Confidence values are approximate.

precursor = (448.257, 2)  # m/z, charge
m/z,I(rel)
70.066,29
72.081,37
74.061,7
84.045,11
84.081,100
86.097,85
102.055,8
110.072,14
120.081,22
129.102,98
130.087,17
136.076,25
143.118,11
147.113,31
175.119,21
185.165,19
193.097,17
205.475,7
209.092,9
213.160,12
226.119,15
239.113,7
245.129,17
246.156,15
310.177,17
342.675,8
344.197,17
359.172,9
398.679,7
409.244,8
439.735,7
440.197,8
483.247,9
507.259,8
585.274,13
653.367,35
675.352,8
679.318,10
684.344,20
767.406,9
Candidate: KNPFVYK, confident, 98%
Calculated mass: 894.4963 Da
Intensity explained: 58%
Source protein: Guanylate cyclase soluble subunit beta-1 (GUCY1B1, Q02153)
Position in protein: 465-471
Observed mass: 894.499 Da
Residues the ladder does not order: P3-F4
Ion assignments: immonium P at 70.066 | immonium V at 72.081 | immonium K-NH3 at 84.081 | immonium F at 120.081 | y(1)-H2O at 129.102 | y(1)-NH3 at 130.087 | immonium Y at 136.076 | y(1) at 147.113 | b(2)-NH3 at 226.119 | y(2) at 310.177 | internal PFV at 344.197 | internal NPF at 359.172 | y(3) at 409.244 | precursor-NH3++ at 439.735 | internal PFVY at 507.259 | y(5) at 653.367 | y(6) at 767.406

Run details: Sample from Homo sapiens. The protease used was trypsin. Spectra were recorded on Q Exactive HF using HCD fragmentation.